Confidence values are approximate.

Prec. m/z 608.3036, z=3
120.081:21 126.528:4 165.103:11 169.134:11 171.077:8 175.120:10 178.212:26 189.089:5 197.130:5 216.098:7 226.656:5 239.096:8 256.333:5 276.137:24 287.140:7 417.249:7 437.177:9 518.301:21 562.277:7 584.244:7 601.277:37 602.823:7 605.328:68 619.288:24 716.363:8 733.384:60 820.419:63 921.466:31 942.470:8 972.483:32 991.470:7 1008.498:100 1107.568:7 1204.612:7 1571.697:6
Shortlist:
1. FQGQGTPVSTSQSTLER	secure, 99%
Molecular formula: C76H123N23O29 | Precursor mass error: +1.8 ppm | Matched intensity: 81% | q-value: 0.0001
Ions assigned:
120.081 21 F immonium
126.528 4 ?
165.103 11 ?
169.134 11 int(PV-CO)
171.077 8 int(ST-H2O)
175.120 10 y1
178.212 26 ?
189.089 5 int(ST)
197.130 5 int(PV)
216.098 7 int(SQ)
226.656 5 ?
239.096 8 ?
256.333 5 ?
276.137 24 b2
287.140 7 y2-NH3
417.249 7 y3
437.177 9 ?
518.301 21 y4
562.277 7 ?
584.244 7 ?
601.277 37 b6-H2O
602.823 7 y11^2+
605.328 68 y5
619.288 24 b6
716.363 8 y6-NH3
733.384 60 y6
820.419 63 y7
921.466 31 y8
942.470 8 ?
972.483 32 ?
991.470 7 y9-NH3
1008.498 100 y9
1107.568 7 y10
1204.612 7 y11
1571.697 6 ?

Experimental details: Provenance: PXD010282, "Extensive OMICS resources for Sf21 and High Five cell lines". Organisms in this study: Spodoptera frugiperda and Trichoplusia ni. Cleaved with trypsin. Processing: isotope clusters collapsed and converted to charge 1; other peaks left as measured.